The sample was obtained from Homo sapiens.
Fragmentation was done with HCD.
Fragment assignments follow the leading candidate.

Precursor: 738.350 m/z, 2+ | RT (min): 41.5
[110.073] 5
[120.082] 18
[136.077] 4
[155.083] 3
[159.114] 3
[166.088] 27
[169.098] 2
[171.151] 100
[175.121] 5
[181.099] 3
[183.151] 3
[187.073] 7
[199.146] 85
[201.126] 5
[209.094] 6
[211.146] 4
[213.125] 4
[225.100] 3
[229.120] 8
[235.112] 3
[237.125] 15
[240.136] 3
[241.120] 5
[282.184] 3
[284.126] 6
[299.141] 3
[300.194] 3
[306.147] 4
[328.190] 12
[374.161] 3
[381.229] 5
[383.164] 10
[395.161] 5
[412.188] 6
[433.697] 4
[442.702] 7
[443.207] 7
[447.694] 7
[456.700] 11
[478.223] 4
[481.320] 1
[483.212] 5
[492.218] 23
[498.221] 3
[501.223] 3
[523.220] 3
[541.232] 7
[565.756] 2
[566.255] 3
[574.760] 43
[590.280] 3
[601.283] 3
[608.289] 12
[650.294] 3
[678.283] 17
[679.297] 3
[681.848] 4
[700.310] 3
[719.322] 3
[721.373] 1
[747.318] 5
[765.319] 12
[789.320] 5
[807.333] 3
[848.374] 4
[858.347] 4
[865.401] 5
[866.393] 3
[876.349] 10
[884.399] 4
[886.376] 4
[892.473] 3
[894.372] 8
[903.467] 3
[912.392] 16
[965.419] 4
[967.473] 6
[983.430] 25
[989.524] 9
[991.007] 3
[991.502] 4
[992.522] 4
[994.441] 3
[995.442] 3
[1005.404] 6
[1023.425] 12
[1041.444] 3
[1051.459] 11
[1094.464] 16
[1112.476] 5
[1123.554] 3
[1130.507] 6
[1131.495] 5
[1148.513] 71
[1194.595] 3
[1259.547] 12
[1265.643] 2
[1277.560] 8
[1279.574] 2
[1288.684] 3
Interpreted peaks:
- y1 +F, 166.088
- y2 +A, 237.125
- y5 +HSF, 608.289
- y7 +QE, 865.401
- y8 +E, 994.441
- y9 +G, 1051.459
- y10 +P, 1148.513
- y10++, 574.760
- y11 +E, 1277.560
- b2 +VV, 199.146
- b3 +E, 328.190
- y5-H2O, 590.280
- y6-H2O, 719.322
- y10-H2O, 1130.507
- y10-NH3, 1131.495
- y10-H2O++, 565.756
- y11-H2O, 1259.547
- a2, 171.151
- a3, 300.194
- internal PG, 155.083
- internal GE, 187.073
- internal VE-CO, 201.126
- internal HS, 225.100
- internal VE, 229.120
- internal SF, 235.112
- internal EPG, 284.126
- internal SFA, 306.147
- internal PGEQ, 412.188
- internal HSFA, 443.207
- internal PGEQE, 541.232
- immonium H, 110.073
- immonium F, 120.082
- y10-H2O++ isotope, 566.255
- y8 isotope, 995.442
Peptide matches:
1. VVEPGEQEHSFAF (confident)
Matched intensity: 58%
Protein match: Semaphorin-7A (SEMA7A, O75326)
Taxon: Homo sapiens